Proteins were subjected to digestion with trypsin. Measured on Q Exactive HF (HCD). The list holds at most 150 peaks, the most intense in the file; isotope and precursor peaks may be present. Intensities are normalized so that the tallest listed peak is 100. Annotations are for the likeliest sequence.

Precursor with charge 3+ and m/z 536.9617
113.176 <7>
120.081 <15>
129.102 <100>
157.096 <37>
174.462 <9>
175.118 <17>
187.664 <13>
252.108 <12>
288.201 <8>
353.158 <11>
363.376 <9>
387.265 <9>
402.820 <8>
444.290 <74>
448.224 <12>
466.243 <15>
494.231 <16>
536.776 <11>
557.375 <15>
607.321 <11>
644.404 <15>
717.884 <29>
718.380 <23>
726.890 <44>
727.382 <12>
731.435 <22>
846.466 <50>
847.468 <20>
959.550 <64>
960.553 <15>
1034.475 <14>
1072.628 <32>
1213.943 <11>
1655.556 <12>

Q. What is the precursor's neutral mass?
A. Applying (m/z − 1.00728) × 3 yields 1607.863 Da.

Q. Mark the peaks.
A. a(2) = 129.102, b(2) = 157.096, y(1) = 175.118, int(GGH) = 252.108, y(2) = 288.201, y(3) = 387.265, y(4) = 444.290, y(5) = 557.375, y(6) = 644.404, b(15) 2+ = 717.884, b(15) 2+ isotope = 718.380, y(14) 2+ = 726.890, y(7) = 731.435, y(8) = 846.466, y(8) isotope = 847.468, y(9) = 959.550, y(9) isotope = 960.553, b(11)-H2O = 1034.475, y(10) = 1072.628

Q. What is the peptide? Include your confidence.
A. GVEGGHLIDSSLGVLR (0.99)

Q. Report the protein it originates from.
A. Dipeptidase 1 (Dpep1, P31428, Mus musculus), residues 139 to 154.

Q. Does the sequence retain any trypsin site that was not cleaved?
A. None present.

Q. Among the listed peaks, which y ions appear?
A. y1, y2, y3, y4, y5, y6, y7, y8, y9, y10 and y14.